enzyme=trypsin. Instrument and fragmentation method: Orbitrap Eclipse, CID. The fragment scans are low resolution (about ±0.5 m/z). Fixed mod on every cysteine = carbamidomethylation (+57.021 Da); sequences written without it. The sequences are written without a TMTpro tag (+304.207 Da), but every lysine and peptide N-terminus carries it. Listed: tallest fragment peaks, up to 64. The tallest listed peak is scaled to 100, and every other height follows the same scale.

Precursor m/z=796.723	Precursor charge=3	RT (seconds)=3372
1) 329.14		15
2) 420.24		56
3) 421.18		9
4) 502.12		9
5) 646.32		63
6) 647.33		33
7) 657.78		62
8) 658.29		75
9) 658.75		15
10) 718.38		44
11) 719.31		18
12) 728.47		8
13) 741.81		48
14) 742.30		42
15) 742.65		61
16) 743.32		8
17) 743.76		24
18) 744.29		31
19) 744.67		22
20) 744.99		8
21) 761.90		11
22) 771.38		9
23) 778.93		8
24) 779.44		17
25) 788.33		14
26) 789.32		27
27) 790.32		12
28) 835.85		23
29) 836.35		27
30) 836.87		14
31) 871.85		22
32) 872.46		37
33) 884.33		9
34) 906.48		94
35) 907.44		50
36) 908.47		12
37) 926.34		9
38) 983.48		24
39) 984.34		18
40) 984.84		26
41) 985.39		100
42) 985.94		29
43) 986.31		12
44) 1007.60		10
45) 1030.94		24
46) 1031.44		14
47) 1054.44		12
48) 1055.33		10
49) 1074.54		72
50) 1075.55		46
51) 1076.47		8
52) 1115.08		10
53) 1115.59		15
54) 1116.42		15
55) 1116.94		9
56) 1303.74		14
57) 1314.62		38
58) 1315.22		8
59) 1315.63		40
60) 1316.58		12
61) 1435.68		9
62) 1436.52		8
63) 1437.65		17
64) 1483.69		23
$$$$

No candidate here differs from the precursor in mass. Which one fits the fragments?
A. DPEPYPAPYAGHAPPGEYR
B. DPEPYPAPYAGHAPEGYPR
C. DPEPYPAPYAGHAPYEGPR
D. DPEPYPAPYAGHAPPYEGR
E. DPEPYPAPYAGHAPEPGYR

C fits best.

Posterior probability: 99%
Fragment assignments: 329.14 is y3+, 420.24 is b1+, 421.18 is b1+ M+1, 646.32 is b3+, 647.33 is b3+ M+1, 658.29 is y12++, 718.38 is y6+, 719.31 is y6+ M+1, 741.81 is y14++, 771.38 is y7-H2O+, 789.32 is y7+, 790.32 is y7+ M+1, 836.35 is b13++, 871.85 is y16++, 884.33 is b14++, 906.48 is b5+, 907.44 is b5+ M+1, 926.34 is y8+, 983.48 is y9+, 984.34 is y9+ M+1, 985.39 is y18++, 1030.94 is b16++, 1054.44 is y10+, 1055.33 is y10+ M+1, 1074.54 is b7+, 1075.55 is b7+ M+1, 1314.62 is y12+